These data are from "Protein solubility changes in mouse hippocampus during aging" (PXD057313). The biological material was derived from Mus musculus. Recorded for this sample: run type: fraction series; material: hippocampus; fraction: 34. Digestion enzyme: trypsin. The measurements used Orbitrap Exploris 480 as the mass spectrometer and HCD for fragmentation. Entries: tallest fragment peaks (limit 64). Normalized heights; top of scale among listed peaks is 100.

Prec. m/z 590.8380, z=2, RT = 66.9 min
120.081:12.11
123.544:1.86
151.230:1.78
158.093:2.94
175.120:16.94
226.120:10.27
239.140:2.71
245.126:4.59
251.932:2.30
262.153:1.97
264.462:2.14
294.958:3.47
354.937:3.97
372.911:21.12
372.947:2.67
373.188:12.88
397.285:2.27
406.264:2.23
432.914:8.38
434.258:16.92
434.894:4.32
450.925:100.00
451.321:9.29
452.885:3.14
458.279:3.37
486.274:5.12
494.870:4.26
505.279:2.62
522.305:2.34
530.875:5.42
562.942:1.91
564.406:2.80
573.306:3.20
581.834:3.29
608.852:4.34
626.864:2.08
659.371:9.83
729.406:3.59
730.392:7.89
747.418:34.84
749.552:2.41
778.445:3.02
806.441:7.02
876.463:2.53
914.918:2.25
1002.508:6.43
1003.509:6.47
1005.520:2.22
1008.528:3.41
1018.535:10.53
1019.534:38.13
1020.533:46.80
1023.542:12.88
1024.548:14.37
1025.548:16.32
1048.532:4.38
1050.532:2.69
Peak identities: y1 +R = 175.120, y2 +S = 262.153, y4 +FI = 522.305, y6 +PQ = 747.418, b1 +[+304.2071]-E = 434.258, b3 +PQ = 659.371, b4 +F = 806.441, y1-NH3 = 158.093, y2-NH3 = 245.126, y4-NH3 = 505.279, y6-H2O = 729.406, y6-NH3 = 730.392, a1 = 406.264, a4 = 778.445, parent-H2O 2+ = 581.834, int. PQF = 373.188, int. PQFI = 486.274, int. PQFIS = 573.306, immonium F = 120.081
Top candidate: [+304.2071]-EPQFISR (95%)
Mods: a TMTpro tag on the N-terminus
Formula: C47[13C]7H86N12[15N]2O15
Monoisotopic mass: 1179.6573 Da
Precursor error: +3.5 ppm
Bond coverage: 5 of 6
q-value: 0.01
Source protein: Vitronectin (Vtn, P29788)
Residues: 330-336
Observed mass: 1179.661 Da